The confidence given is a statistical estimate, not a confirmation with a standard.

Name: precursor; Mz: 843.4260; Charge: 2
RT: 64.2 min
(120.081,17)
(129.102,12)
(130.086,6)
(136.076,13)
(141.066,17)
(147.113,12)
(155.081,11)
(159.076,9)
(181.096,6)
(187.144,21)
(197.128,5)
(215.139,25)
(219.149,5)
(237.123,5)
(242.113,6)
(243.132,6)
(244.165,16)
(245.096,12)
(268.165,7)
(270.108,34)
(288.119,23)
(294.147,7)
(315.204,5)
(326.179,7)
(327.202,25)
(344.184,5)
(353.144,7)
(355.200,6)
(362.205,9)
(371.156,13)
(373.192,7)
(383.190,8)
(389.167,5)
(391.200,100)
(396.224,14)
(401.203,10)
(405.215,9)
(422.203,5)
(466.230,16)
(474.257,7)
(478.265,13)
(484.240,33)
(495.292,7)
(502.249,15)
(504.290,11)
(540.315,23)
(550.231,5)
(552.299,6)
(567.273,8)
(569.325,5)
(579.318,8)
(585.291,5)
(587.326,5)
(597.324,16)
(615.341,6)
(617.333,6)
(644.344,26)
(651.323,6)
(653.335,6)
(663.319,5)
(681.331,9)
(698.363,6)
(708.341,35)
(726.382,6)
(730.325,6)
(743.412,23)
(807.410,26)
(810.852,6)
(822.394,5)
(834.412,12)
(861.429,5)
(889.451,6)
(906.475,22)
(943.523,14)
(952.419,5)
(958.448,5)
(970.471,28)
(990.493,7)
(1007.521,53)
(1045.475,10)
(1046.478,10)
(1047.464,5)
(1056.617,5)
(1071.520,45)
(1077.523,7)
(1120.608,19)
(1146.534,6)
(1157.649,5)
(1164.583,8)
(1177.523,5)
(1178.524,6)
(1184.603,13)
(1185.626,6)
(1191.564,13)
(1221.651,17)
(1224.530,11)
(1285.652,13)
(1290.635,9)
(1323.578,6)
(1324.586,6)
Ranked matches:
#1 GTELTITYVGM(+15.99)IPM(+15.99)K | near certain, 99%
Modifications: oxidation on M11 and oxidation on M14 | Calculated monoisotopic mass: 1684.8416 Da | Intensity explained: 61% | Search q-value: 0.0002 | From protein: Outer membrane protein (PBR_0332, D8DXY3) | Position in protein: 72-86 | Protein's organism: Segatella baroniae | Observed mass: 1684.837 Da | Order taken from the database: G1-T2
Assignments: y1 147.113; y2 294.147; y3 391.200; y4 504.290; y5 651.323; y6 708.341; y7 807.410; y8 970.471; y9 1071.520; y10 1184.603; y11 1285.652; b2 159.076; b3 288.119; b4 401.203; b5 502.249; y1-H2O 129.102; y1-NH3 130.086; y3-CH4SO 327.202; y3-H2O 373.192; y6-CH4SO 644.344; y7-CH4SO 743.412; y8-CH4SO 906.475; y9-CH4SO 1007.521; y10-CH4SO 1120.608; y11-CH4SO 1221.651; b2-H2O 141.066; b3-H2O 270.108; b4-H2O 383.190; b5-H2O 484.240; b6-H2O 597.324; b8-H2O 861.429; a5 474.257; LT-CO internal 187.144; LT-H2O internal 197.128; LT internal 215.139; EL internal 243.132; PM(+15.99) internal 245.096; TEL internal 344.184; imm. Y 136.076

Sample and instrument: Biological source: Segatella baroniae B14. Proteins were digested with trypsin. The instrument was Q Exactive HF, and the fragmentation method was HCD.